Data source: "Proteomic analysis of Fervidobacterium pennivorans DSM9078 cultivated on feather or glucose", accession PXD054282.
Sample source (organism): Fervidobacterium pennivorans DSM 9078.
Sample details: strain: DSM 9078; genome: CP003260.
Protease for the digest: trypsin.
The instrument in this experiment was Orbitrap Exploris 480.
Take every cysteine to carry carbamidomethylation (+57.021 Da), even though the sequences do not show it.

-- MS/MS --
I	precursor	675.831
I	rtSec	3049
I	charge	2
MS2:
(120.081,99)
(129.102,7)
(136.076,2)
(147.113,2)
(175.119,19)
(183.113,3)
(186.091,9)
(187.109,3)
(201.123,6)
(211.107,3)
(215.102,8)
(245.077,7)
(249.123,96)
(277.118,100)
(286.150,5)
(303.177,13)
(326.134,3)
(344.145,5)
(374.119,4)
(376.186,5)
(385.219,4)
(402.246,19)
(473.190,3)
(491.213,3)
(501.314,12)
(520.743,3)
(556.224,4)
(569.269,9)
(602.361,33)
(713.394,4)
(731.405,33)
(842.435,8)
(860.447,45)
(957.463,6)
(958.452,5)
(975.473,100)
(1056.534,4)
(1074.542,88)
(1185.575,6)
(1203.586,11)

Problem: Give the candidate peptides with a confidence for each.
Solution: FEVDEETVVQR (99%)

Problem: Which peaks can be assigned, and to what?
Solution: [(120.081, "imm(F)"), (175.119, "y1"), (183.113, "internal-TV-H2O"), (187.109, "internal-VD-CO"), (201.123, "internal-TV"), (215.102, "internal-VD"), (245.077, "internal-DE"), (249.123, "a2"), (277.118, "b2"), (286.150, "y2-NH3"), (303.177, "y2"), (326.134, "internal-EVD-H2O"), (344.145, "internal-EVD"), (374.119, "internal-DEE"), (376.186, "b3"), (385.219, "y3-NH3"), (402.246, "y3"), (473.190, "internal-EVDE"), (491.213, "b4"), (501.314, "y4"), (602.361, "y5"), (713.394, "y6-H2O"), (731.405, "y6"), (842.435, "y7-H2O"), (860.447, "y7"), (957.463, "y8-H2O"), (958.452, "y8-NH3"), (975.473, "y8"), (1056.534, "y9-H2O"), (1074.542, "y9"), (1185.575, "y10-H2O"), (1203.586, "y10")]

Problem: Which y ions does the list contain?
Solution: y1, y2, y3, y4, y5, y6, y7, y8, y9 and y10.

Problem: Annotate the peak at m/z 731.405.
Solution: m/z 731.405 corresponds to y6, i.e. the last 6 residues (ETVVQR), charge 1+.

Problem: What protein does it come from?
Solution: Adenylate kinase (adk, H9UD76), residues 113 to 123.